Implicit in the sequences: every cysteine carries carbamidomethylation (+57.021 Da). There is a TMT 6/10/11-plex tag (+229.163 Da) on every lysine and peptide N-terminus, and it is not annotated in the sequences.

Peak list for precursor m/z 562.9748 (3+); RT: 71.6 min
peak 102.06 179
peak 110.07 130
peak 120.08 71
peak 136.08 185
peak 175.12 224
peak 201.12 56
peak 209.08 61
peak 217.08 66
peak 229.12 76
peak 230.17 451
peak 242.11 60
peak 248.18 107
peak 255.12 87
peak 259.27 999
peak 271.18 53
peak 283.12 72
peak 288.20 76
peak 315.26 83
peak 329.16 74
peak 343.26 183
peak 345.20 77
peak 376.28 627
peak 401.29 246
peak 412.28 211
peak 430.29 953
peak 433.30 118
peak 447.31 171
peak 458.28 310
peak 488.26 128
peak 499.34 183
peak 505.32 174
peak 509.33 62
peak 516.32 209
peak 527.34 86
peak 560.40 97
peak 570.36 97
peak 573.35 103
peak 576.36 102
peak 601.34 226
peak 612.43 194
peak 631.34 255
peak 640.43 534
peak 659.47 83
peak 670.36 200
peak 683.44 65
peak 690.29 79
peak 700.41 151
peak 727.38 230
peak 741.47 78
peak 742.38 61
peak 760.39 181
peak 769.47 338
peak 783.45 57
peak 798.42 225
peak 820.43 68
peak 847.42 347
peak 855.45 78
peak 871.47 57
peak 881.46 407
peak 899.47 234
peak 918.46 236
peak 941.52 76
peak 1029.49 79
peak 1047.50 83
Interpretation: ISPLEASEDDILR
How sure: secure, 99%
Next best: none
Modifications: only the fixed ones | Elemental formula: C70[13C]4H124N17[15N]O26 | Theoretical neutral mass: 1685.9039 Da | Error: -0.8 ppm | Intensity explained: 47% | Precursor neutral mass: 1685.903 Da | Order not shown by the fragments: none
Annotation: 175.12 -> y1, 288.20 -> y2, 401.29 -> y3, 516.32 -> y4, 631.34 -> y5, 760.39 -> y6, 847.42 -> y7, 918.46 -> y8, 1047.50 -> y9, 343.26 -> b1, 430.29 -> b2, 527.34 -> b3, 640.43 -> b4, 769.47 -> b5, 271.18 -> y2-NH3, 742.38 -> y6-H2O, 1029.49 -> y9-H2O, 412.28 -> b2-H2O, 509.33 -> b3-H2O, 315.26 -> a1, 499.34 -> a3, 612.43 -> a4, 741.47 -> a5, 102.06 -> immonium E, 230.17 -> whole tag

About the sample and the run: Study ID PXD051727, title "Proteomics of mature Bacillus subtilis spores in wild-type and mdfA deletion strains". Organism: Bacillus subtilis PY79. Recorded for this sample: strain: PY79; material: mature spores; extract: high pH reversed-phase peptide fraction; fraction: 1. Cleavage enzyme: trypsin. The measurements were made on Orbitrap Fusion.